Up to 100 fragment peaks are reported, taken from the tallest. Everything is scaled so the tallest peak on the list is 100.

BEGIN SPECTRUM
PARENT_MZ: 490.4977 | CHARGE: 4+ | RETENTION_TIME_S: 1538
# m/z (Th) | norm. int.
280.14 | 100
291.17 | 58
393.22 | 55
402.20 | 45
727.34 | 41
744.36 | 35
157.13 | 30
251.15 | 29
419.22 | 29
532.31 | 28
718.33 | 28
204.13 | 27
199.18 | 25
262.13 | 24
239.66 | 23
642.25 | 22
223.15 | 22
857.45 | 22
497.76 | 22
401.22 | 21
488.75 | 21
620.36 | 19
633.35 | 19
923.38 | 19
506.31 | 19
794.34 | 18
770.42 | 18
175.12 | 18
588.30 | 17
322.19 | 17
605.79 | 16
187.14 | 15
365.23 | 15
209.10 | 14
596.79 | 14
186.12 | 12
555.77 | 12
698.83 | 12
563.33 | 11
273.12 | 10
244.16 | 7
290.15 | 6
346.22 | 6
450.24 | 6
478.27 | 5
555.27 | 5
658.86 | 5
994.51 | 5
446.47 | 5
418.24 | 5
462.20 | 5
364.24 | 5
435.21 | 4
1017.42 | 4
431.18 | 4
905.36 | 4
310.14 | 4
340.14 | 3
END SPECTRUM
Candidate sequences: {"AAHLLGGETDHSHTLQSGK": 0.99}
Monoisotopic mass: 1957.9606 Da; Precursor error: +0.6 ppm; Intensity explained: 72%; Organism: Salmo salar; Precursor neutral mass: 1957.962 Da
Fragment annotation:
b3	280.14
y3	291.17
b4	393.22
y4-NH3	402.20
y14^2	727.34
internal HL	251.15
y4	419.22
y5	532.31
y14-H2O^2	718.33
y2	204.13
b3-H2O	262.13
internal HL-CO	223.15
y8	857.45
y9^2	497.76
y4-H2O	401.22
y9-H2O^2	488.75
b7	620.36
y6	633.35
b5	506.31
y7	770.42
internal AHL	322.19
y11^2	605.79
a4	365.23
internal AH	209.10
y11-H2O^2	596.79
y2-H2O	186.12
y13^2	698.83
b6	563.33
internal QSG	273.12
y10^2	555.27
y9	994.51
internal HLL	364.24

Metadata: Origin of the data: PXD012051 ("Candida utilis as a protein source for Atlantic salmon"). Species of origin: Salmo salar. Conditions of this sample: material: blood plasma. Protein cleavage by trypsin. Recorded on Q Exactive.